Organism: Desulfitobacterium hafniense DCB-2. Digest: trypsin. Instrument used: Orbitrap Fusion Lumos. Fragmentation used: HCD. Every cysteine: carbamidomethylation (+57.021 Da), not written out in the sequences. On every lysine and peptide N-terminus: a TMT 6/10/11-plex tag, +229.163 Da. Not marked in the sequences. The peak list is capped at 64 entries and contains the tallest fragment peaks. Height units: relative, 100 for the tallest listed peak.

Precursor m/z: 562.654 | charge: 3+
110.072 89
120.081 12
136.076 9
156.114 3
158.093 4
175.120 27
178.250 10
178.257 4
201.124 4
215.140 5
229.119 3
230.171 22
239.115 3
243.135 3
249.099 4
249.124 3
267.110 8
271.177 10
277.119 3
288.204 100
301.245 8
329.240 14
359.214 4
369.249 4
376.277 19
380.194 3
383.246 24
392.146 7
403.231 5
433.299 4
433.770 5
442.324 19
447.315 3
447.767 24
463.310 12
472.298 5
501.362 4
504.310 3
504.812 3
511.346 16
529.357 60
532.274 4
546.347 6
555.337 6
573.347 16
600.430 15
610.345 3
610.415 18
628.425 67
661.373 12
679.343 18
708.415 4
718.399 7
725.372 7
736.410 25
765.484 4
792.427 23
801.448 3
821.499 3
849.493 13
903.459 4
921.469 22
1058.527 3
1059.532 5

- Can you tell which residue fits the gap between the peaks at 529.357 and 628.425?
  Spacing 99.068 -> valine (V), residue mass 99.068.

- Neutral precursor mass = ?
  By the relation M = (m/z − 1.00728) × 3, M is 1684.940 Da.

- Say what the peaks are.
  110.072 (imm. H) | 120.081 (imm. F) | 158.093 (y1-NH3) | 175.120 (y1) | 201.124 (int. LS) | 215.140 (int. EI-CO) | 229.119 (int. DI) | 230.171 (intact tag) | 239.115 (int. HE-CO) | 243.135 (int. EI) | 249.099 (int. HE-H2O) | 249.124 (int. FE-CO) | 267.110 (int. HE) | 271.177 (y2-NH3) | 277.119 (int. FE) | 288.204 (y2) | 301.245 (a1) | 329.240 (b1) | 380.194 (int. HEI) | 383.246 (b5++) | 392.146 (int. FED) | 403.231 (y3) | 442.324 (b2) | 447.767 (b6++) | 501.362 (a3) | 504.310 (b7++) | 504.812 (b7++ iso1) | 511.346 (b3-H2O) | 529.357 (b3) | 532.274 (y4) | 600.430 (a4) | 610.415 (b4-H2O) | 628.425 (b4) | 679.343 (y5) | 765.484 (b5) | 792.427 (y6) | 903.459 (y7-H2O) | 921.469 (y7) | 1058.527 (y8)

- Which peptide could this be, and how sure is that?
    VLSVHEIFEDIR | 0.99

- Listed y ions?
  y1, y2, y3, y4, y5, y6, y7 and y8.